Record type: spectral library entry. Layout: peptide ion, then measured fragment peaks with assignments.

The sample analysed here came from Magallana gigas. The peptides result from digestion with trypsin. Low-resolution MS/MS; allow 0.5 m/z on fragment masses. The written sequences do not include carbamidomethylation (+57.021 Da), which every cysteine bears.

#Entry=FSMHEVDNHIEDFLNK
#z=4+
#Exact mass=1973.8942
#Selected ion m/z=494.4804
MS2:
207.1 <33> a2+,
234.2 <35>,
235.2 <30>,
262.2 <24>,
352.4 <19>,
363.8 <17>,
404.4 <32>,
423.9 <36> b7++,
440.0 <32> y7++,
447.3 <17>,
476.2 <37>,
477.3 <23>,
485.3 <19>,
485.9 <97> b12+++ or y12-H2O+++,
521.4 <17>,
532.0 <19>,
535.4 <41>,
537.4 <71>,
538.1 <20>,
549.3 <83> b9++,
565.5 <129> y9++,
566.3 <20>,
575.4 <52>,
581.2 <505> y14+++,
604.4 <131>,
610.2 <999> y15+++ or b15+++,
611.2 <30>,
613.5 <200>,
614.6 <17>,
623.0 <52> y10++,
636.3 <22> y5+,
672.5 <40> y11++,
726.5 <91>,
727.6 <82>,
728.5 <30>,
737.1 <57> y12++,
765.4 <61> y6+,
766.4 <25> y6+ M+1,
801.6 <33> b13++,
805.6 <18>
END
Certainty: 0.99

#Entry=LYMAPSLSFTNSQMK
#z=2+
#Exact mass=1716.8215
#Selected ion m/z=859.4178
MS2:
277.2 <78> b2+,
363.2 <42>,
366.2 <37>,
408.2 <117> b3+,
451.3 <61> a4+,
464.5 <35>,
479.2 <148> b4+,
562.8 <60> y10-H2O++,
607.2 <40> y5+,
612.5 <76>,
613.4 <36>,
620.4 <273> y11++,
621.5 <51>,
655.9 <174> y12++,
708.3 <56> y6+,
721.3 <78> y13++,
721.9 <47>,
758.4 <39> b7-H2O+,
776.4 <115> b7+,
777.5 <51> b7+ M+1,
802.6 <47>,
814.3 <39>,
815.4 <39>,
824.3 <71>,
837.2 <44>,
840.8 <35>,
841.6 <99>,
850.0 <134>,
850.8 <64>,
942.4 <294> y8+,
943.5 <87> y8+ M+1,
1055.5 <86> y9+,
1056.5 <43> y9+ M+1,
1111.4 <34>,
1142.5 <62> y10+,
1239.6 <999> y11+,
1240.5 <428> y11+ M+1,
1310.6 <135> y12+,
1311.6 <55> y12+ M+1,
1441.6 <55> y13+
END
Certainty: 0.99

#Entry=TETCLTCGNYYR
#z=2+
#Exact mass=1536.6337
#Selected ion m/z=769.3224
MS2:
338.3 <115> y2+,
501.3 <91> y3+,
587.3 <125> b5-H2O+,
604.1 <96> y9++,
605.2 <67>,
615.4 <77> y4+,
645.6 <218>,
646.4 <65>,
654.5 <732> y10++,
655.3 <123>,
672.4 <263> y5+,
673.4 <90> y5+ M+1,
688.4 <80> b6-H2O+,
706.3 <139> b6+,
729.4 <64>,
734.5 <82>,
736.7 <80>,
737.5 <100>,
738.5 <140>,
743.6 <78>,
747.2 <69>,
751.6 <316>,
752.5 <288>,
757.4 <64>,
760.6 <999> p-H2O++,
761.4 <360>,
832.4 <367> y6+,
833.4 <198> y6+ M+1,
848.5 <174> b7-H2O+,
933.4 <461> y7+,
934.4 <222> y7+ M+1,
935.4 <95>,
983.5 <108>,
1046.5 <181> y8+,
1047.5 <100> y8+ M+1,
1098.5 <70>,
1206.6 <99> y9+,
1207.6 <74> y9+ M+1,
1307.6 <86> y10+,
1312.7 <70>
END
Certainty: 0.99

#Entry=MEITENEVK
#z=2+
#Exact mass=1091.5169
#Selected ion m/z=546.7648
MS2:
201.1 <40>,
229.2 <81> y2-NH3+,
233.2 <86> a2+,
261.2 <252> b2+,
262.2 <48>,
374.3 <92> b3+,
406.1 <42>,
432.3 <48>,
447.6 <46>,
469.4 <42>,
475.3 <41> b4+,
489.4 <68> y4+,
518.0 <41>,
519.2 <51>,
523.0 <52>,
528.5 <198>,
529.4 <140>,
533.3 <41>,
534.2 <54>,
535.2 <158>,
537.5 <999> p-H2O++,
538.4 <224>,
562.6 <66>,
606.5 <62>,
618.4 <74> y5+,
619.3 <95>,
620.5 <162>,
648.2 <49>,
661.5 <39>,
671.0 <167>,
719.4 <343> y6+,
720.4 <168> y6+ M+1,
777.4 <56>,
832.5 <560> y7+,
833.5 <195> y7+ M+1,
863.5 <252>,
864.5 <110>,
945.5 <52>,
946.4 <43>,
961.5 <68> y8+
END
Certainty: 0.99